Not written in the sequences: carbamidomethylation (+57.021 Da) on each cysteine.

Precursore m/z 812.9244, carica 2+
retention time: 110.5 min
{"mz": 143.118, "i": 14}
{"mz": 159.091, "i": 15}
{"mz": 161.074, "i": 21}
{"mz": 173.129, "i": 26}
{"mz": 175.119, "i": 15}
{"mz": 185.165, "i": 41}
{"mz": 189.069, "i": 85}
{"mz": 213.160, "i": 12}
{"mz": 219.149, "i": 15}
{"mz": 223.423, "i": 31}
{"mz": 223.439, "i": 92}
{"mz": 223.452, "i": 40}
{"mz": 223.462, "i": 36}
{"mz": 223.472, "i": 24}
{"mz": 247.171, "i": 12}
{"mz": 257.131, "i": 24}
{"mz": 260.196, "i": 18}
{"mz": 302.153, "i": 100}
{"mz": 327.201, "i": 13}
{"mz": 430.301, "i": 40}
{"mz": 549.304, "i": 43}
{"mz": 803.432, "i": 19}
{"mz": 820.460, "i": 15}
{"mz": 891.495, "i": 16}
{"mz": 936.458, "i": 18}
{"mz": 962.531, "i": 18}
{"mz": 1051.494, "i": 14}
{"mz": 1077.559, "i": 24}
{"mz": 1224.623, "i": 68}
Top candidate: GMLVFDAAQFDGILK
Match confidence: 0.99
Next best: none
Modifications: none; Intensity explained: 53%; Bond coverage: 9 of 14; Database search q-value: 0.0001; Source protein: Phospholipase A-2-activating protein (KK1_012329, A0A151TG88); Taxon: Cajanus cajan; Neutral mass: 1623.834 Da; Residues whose order the peaks leave open: G1-M2, Q9-D11, G12-I13, L14-K15
Fragment assignments:
260.20: y2
430.30: y4
820.46: y7
891.50: y8
962.53: y9
1077.56: y10
1224.62: y11
189.07: b2
302.15: b3
803.43: y7-NH3
161.07: a2
185.17: int(LV-CO)
213.16: int(LV)

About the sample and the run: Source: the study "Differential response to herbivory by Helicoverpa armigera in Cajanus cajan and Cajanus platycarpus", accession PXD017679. Organism of origin: Cajanus cajan. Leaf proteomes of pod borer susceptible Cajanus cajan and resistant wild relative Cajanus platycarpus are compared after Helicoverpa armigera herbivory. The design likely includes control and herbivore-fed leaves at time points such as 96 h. Conditions of this sample: material: leaf. Proteolysis was carried out with trypsin. Instrument = Q Exactive HF.